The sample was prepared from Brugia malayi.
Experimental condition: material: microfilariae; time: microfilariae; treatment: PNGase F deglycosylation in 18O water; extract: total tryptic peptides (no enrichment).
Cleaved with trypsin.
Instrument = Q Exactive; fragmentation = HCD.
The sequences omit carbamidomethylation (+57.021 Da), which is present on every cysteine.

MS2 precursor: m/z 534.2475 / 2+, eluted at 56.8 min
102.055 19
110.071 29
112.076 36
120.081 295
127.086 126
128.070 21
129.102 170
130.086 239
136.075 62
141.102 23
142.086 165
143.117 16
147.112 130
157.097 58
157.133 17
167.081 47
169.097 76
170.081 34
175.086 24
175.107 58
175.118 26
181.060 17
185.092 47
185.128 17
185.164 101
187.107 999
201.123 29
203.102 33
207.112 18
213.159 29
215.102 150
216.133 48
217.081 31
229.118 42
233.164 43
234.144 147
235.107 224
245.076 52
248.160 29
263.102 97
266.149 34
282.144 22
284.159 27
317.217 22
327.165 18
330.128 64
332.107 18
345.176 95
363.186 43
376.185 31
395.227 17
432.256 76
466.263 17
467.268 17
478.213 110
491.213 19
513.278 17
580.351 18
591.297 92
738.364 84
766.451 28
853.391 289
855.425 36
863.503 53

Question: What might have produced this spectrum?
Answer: DVDFIDESK [secure, 99%]

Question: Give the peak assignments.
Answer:
147.112 → y1
234.144 → y2
363.186 → y3
478.213 → y4
591.297 → y5
738.364 → y6
853.391 → y7
215.102 → b2
330.128 → b3
129.102 → y1-H2O
130.086 → y1-NH3
216.133 → y2-H2O
345.176 → y3-H2O
187.107 → a2
201.123 → ID-CO internal
217.081 → ES internal
229.118 → ID internal
235.107 → DF-CO internal
245.076 → DE internal
263.102 → DF internal
332.107 → DES internal
376.185 → DFI internal
491.213 → DFID internal
102.055 → immonium E
120.081 → immonium F